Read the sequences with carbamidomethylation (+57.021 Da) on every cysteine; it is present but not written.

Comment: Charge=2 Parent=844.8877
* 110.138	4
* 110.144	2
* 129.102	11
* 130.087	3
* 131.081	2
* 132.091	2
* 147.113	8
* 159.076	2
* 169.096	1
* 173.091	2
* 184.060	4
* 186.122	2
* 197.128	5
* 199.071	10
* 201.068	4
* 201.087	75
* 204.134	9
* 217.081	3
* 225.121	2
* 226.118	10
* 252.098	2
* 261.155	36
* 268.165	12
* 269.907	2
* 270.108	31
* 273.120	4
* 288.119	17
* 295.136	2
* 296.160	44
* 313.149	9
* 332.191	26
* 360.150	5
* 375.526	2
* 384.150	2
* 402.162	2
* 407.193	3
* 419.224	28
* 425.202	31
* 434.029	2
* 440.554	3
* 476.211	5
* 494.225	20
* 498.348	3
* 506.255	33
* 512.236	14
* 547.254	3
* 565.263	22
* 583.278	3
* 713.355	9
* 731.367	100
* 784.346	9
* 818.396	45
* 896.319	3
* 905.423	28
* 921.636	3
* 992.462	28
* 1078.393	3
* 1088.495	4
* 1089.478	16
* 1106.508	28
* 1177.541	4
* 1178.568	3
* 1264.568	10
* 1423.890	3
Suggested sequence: [-17.0265]-QIAESANSSSPQSSAGGK - 99%
Chemical formula: C67H109N21O30; Monoisotopic mass: 1687.7649 Da; Precursor error: -2.4 ppm; Share of listed intensity explained: 93%; Bond coverage: 15 of 17; Protein: Probable helicase with zinc finger domain (HELZ, P42694); Measured neutral mass: 1687.761 Da; Order not shown by the fragments: Q1-I2, P11-Q12
What each peak is: 129.102 = y1-H2O+, 130.087 = y1-NH3+, 131.081 = internal-SA-CO, 147.113 = y1+, 159.076 = internal-SA, 173.091 = internal-AE-CO, 186.122 = y2-H2O+, 197.128 = a2+, 199.071 = internal-ES-H2O, 201.087 = internal-AE, 204.134 = y2+, 217.081 = internal-ES, 225.121 = b2+, 226.118 = internal-PQ, 261.155 = y3+, 268.165 = a3+, 270.108 = internal-AES-H2O, 273.120 = internal-SAN, 288.119 = internal-AES, 296.160 = b3+, 313.149 = internal-SPQ, 332.191 = y4+, 360.150 = internal-SANS, 402.162 = internal-ESAN, 407.193 = b4-H2O+, 419.224 = y5+, 425.202 = b4+, 494.225 = b5-H2O+, 506.255 = y6+, 512.236 = b5+, 565.263 = b6-H2O+, 583.278 = b6+, 713.355 = y8-H2O+, 731.367 = y8+, 784.346 = b8+, 818.396 = y9+, 905.423 = y10+, 992.462 = y11+, 1088.495 = y12-H2O+, 1089.478 = y12-NH3+, 1106.508 = y12+, 1177.541 = y13+, 1264.568 = y14+

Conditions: Taxonomy: Homo sapiens. Enzyme: trypsin. These are HCD spectra.